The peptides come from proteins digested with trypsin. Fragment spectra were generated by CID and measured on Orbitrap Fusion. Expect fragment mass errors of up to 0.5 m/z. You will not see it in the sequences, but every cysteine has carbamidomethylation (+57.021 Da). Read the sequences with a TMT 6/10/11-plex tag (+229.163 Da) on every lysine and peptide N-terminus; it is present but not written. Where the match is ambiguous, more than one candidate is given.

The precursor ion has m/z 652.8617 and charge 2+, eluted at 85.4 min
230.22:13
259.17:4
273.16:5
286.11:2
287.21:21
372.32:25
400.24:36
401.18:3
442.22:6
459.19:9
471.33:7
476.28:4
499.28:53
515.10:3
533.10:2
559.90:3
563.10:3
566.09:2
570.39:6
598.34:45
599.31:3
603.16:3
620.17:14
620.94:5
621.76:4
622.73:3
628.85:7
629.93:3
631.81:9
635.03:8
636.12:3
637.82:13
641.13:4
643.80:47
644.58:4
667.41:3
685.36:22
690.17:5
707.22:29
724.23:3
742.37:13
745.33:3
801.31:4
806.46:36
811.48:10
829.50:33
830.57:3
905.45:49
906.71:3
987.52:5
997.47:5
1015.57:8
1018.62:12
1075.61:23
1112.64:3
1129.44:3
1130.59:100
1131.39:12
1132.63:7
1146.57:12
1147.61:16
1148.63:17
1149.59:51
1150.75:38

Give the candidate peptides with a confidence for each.
GIVVSGSWDR [high]

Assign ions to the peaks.
476.28 is y3 | 563.10 is y4 | 620.17 is y5 | 707.22 is y6 | 806.46 is y7 | 905.45 is y8 | 1018.62 is y9 | 287.21 is b1 | 400.24 is b2 | 499.28 is b3 | 598.34 is b4 | 685.36 is b5 | 742.37 is b6 | 829.50 is b7 | 1015.57 is b8 | 1130.59 is b9 | 273.16 is y2-NH3 | 459.19 is y3-NH3 | 603.16 is y5-NH3 | 690.17 is y6-NH3 | 667.41 is b5-H2O | 811.48 is b7-H2O | 997.47 is b8-H2O | 1112.64 is b9-H2O | 259.17 is a1 | 372.32 is a2 | 471.33 is a3 | 570.39 is a4 | 987.52 is a8 | 643.80 is p-H2O++ | 401.18 is b2 M+1 | 599.31 is b4 M+1 | 830.57 is b7 M+1 | 1131.39 is b9 M+1

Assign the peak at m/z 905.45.
m/z 905.45, ion y8, the last 8 residues (VVSGSWDR), charge 1+.